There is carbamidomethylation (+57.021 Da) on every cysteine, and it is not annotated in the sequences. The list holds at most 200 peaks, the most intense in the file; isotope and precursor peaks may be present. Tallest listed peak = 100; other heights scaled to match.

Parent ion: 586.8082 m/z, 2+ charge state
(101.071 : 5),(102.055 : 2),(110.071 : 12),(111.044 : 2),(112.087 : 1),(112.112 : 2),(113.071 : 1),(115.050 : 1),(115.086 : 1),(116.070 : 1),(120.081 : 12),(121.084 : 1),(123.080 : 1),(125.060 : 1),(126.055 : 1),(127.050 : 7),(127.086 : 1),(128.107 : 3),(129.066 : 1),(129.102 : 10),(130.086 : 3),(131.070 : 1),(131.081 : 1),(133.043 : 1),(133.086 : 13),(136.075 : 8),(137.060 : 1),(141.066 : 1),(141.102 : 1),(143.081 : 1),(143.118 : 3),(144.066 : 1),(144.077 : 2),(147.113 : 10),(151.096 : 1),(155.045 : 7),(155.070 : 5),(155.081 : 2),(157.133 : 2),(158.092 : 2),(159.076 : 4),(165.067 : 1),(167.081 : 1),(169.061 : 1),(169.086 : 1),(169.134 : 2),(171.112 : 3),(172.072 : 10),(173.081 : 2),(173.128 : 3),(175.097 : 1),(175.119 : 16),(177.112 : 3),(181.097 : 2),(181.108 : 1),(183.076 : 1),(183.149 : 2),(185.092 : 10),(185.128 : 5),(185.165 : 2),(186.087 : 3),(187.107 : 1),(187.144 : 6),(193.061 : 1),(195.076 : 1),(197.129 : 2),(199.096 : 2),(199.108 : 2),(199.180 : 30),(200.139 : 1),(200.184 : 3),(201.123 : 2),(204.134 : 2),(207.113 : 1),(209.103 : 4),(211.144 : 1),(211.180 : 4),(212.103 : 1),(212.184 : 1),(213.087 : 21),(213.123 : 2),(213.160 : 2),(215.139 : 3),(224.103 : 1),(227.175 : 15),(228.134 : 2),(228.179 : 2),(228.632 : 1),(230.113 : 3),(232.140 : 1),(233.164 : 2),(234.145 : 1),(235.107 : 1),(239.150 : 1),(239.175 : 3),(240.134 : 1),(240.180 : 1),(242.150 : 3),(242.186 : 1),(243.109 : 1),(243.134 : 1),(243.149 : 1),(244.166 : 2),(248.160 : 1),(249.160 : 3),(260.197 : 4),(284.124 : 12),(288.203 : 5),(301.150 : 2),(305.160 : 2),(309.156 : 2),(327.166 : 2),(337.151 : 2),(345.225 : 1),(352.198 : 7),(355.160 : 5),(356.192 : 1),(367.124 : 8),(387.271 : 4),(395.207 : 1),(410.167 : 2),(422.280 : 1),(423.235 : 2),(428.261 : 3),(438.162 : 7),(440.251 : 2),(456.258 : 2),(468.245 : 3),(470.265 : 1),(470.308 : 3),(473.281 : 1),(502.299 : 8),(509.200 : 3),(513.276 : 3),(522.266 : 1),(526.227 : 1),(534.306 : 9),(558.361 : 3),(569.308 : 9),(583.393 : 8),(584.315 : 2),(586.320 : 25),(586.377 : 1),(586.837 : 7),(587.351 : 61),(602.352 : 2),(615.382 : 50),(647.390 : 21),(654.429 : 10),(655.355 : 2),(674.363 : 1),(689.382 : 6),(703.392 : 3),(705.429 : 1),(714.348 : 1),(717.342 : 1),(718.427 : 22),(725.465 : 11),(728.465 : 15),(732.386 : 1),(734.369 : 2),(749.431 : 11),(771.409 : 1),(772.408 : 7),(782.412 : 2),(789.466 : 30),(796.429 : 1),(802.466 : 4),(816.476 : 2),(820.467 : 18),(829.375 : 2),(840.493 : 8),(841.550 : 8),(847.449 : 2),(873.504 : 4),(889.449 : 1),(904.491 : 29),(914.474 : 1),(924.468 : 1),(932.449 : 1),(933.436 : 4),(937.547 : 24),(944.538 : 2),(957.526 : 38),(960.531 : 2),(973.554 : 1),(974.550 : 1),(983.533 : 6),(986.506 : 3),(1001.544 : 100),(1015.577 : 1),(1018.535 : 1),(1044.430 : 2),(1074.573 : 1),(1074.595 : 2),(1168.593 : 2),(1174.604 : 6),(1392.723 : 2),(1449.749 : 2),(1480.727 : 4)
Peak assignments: 112.087 is R-17 immonium, 144.077 is a_2, 155.045 is b_2-17, 158.092 is y_1-17, 172.072 is b_2, 175.119 is y_1, 284.124 is internal-PDA, 288.203 is y_2, 355.160 is internal-PDAA, 367.124 is b_4-17, 387.271 is y_3, 438.162 is b_5-17, 468.245 is internal-PDAAL, 470.308 is y_4-64, 473.281 is internal-LM(ox)VL, 509.200 is b_6-17, 526.227 is b_6, 534.306 is y_4, 583.393 is y_5-64, 647.390 is y_5, 654.429 is y_6-64, 718.427 is y_6, 725.465 is y_7-64, 789.466 is y_7, 840.493 is y_8-64, 904.491 is y_8, 937.547 is y_9-64, 983.533 is y_9-18, 1001.544 is y_9
Proposed peptide: GNPDAALM(ox)VLR (0.99)
PTMs: oxidation on M8
Molecular formula: C49H85N15O16S
Precursor mass error: -0.1 ppm
Intensity explained: 35%
Source protein: Nuclear pore complex protein ELYSa (NbELYSa, W6JJ86)

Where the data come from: Source species: Nicotiana benthamiana. Conditions of this sample: material: leaf nuclear fractions and isolated Cajal bodies; extract: fluorescence-activated sorted nuclei and particles, crosslink reversed; method: label-free, Orbitrap Exploris 480, top20 HCD; pooled peak list. enzyme=trypsin. Note that fragments of known charge are reported as if singly charged.